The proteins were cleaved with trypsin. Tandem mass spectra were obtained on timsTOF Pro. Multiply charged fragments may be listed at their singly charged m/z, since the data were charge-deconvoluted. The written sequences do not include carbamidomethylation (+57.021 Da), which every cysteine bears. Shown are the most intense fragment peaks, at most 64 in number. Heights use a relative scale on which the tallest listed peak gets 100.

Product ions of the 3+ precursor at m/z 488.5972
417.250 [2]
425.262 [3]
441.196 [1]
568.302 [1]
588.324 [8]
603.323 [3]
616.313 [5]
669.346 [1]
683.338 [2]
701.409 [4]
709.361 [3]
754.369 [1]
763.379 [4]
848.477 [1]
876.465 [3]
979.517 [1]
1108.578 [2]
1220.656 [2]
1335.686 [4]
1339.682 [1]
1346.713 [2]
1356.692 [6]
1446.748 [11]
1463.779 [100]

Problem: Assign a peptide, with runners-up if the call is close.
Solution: KDLQMFLYHLR
Estimated probability: 99%
Other contenders: none

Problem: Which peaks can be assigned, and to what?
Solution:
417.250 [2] [none]
425.262 [3] [y3]
441.196 [1] [none]
568.302 [1] [none]
588.324 [8] [y4]
603.323 [3] [none]
616.313 [5] [b5]
669.346 [1] [none]
683.338 [2] [none]
701.409 [4] [y5]
709.361 [3] [none]
754.369 [1] [none]
763.379 [4] [b6]
848.477 [1] [y6]
876.465 [3] [b7]
979.517 [1] [y7]
1108.578 [2] [none]
1220.656 [2] [y9]
1335.686 [4] [y10]
1339.682 [1] [none]
1346.713 [2] [none]
1356.692 [6] [none]
1446.748 [11] [none]
1463.779 [100] [p]

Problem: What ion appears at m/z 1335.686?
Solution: The m/z 1335.686 peak is y10, meaning the last 10 residues (DLQMFLYHLR), charge 1+.

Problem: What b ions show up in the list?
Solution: b5, b6 and b7.

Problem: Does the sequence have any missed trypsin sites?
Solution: The missed-cleavage count is 1, with no cut after K1.